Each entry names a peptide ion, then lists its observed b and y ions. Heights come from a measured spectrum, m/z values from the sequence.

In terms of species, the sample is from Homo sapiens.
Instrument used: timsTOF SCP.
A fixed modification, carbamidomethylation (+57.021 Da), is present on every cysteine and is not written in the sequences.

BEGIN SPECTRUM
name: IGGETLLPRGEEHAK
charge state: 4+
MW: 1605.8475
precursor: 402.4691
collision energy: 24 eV
218.150,0.65 [y2]
458.225,0.06 [b5]
462.238,0.41 [y8++]
518.780,1.00 [y9++]
575.322,0.59 [y10++]
625.846,0.71 [y11++]
626.830,0.76 [b12++]
690.367,0.54 [y12++]
730.878,0.28 [b14++]
826.417,0.19 [y7]
END SPECTRUM

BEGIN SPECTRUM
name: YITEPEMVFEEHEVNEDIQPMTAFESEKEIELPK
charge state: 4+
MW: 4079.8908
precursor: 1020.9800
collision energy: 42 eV
277.155,0.88 [b2]
378.202,0.66 [b3]
486.292,0.25 [y4]
507.245,0.99 [b4]
674.853,1.00 [y11++]
728.419,0.86 [y6]
874.942,0.63 [y15++]
985.556,0.84 [y8]
988.933,0.45 [b16++]
1046.446,0.99 [b17++]
1053.027,0.90 [y18++]
END SPECTRUM

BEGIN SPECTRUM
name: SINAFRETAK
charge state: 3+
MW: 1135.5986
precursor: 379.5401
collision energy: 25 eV
315.166,0.76 [b3]
319.198,0.82 [y3]
376.208,0.61 [y6++]
411.727,1.00 [y7++]
448.240,0.44 [y4]
460.235,0.75 [b8++]
468.749,0.79 [y8++]
525.291,0.74 [y9++]
533.272,0.68 [b5]
604.341,0.53 [y5]
689.373,0.64 [b6]
751.410,0.44 [y6]
822.447,0.43 [y7]
919.463,0.76 [b8]
936.490,0.33 [y8]
END SPECTRUM

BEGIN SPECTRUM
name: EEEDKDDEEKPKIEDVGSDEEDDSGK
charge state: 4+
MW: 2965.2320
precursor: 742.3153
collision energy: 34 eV
291.166,0.85 [y3]
406.193,0.61 [y4]
521.220,0.56 [y5]
626.744,0.94 [y12++]
650.263,1.00 [y6]
981.364,0.76 [y9]
990.353,0.22 [b8]
END SPECTRUM

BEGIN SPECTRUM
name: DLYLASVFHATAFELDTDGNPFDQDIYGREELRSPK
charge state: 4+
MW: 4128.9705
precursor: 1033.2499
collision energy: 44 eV
392.182,1.00 [b3]
505.266,0.46 [b4]
559.287,0.21 [b10++]
576.303,0.39 [b5]
600.383,0.37 [y5]
609.811,0.48 [b11++]
645.330,0.16 [b12++]
663.335,0.53 [b6]
718.864,0.32 [b13++]
729.425,0.61 [y6]
762.403,0.17 [b7]
783.385,0.47 [b14++]
795.915,0.41 [y13++]
839.927,0.03 [b15++]
853.429,0.28 [y14++]
909.472,0.30 [b8]
975.489,0.37 [y16++]
1033.989,0.19 [b19++]
1046.531,0.15 [b9]
1061.022,0.37 [y18++]
1118.535,0.33 [y19++]
1169.059,0.18 [y20++]
1226.572,0.52 [y21++]
1283.114,0.34 [y22++]
1289.652,0.17 [b12]
1347.636,0.24 [y23++]
END SPECTRUM

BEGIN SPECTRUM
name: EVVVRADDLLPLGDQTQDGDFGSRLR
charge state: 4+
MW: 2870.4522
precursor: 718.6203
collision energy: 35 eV
454.241,1.00 [y8++]
690.337,0.49 [y12++]
776.361,0.97 [y14++]
832.903,0.70 [y15++]
881.429,0.70 [y16++]
884.447,0.29 [b8]
997.531,0.75 [b9]
1110.615,0.31 [b10]
END SPECTRUM

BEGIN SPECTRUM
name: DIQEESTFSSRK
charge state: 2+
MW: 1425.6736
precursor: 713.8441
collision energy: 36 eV
357.177,0.62 [b3]
390.246,1.00 [y3]
477.278,0.76 [y4]
486.219,0.55 [b4]
624.346,0.40 [y5]
702.294,0.54 [b6]
725.394,0.85 [y6]
803.342,0.32 [b7]
812.426,0.86 [y7]
941.469,0.62 [y8]
1070.511,0.54 [y9]
1198.570,0.59 [y10]
END SPECTRUM

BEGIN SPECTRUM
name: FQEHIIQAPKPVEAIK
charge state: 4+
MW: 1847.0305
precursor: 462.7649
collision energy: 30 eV
260.197,0.43 [y2]
271.622,0.76 [b4++]
276.134,0.50 [b2]
328.164,0.75 [b5++]
328.703,0.60 [y6++]
331.234,0.54 [y3]
384.706,0.62 [b6++]
392.750,0.64 [y7++]
405.177,0.29 [b3]
441.276,0.61 [y8++]
448.735,0.32 [b7++]
460.277,1.00 [y4]
476.795,0.41 [y9++]
484.253,0.25 [b8++]
540.824,0.38 [y10++]
542.236,0.87 [b4]
559.345,0.41 [y5]
597.366,0.41 [y11++]
645.354,0.55 [b11++]
653.908,0.40 [y12++]
655.320,0.91 [b5]
656.398,0.90 [y6]
722.438,0.34 [y13++]
768.404,0.58 [b6]
784.493,0.42 [y7]
794.928,0.35 [b14++]
881.545,0.77 [y8]
896.462,0.23 [b7]
952.583,0.46 [y9]
967.500,0.17 [b8]
1080.641,0.20 [y10]
END SPECTRUM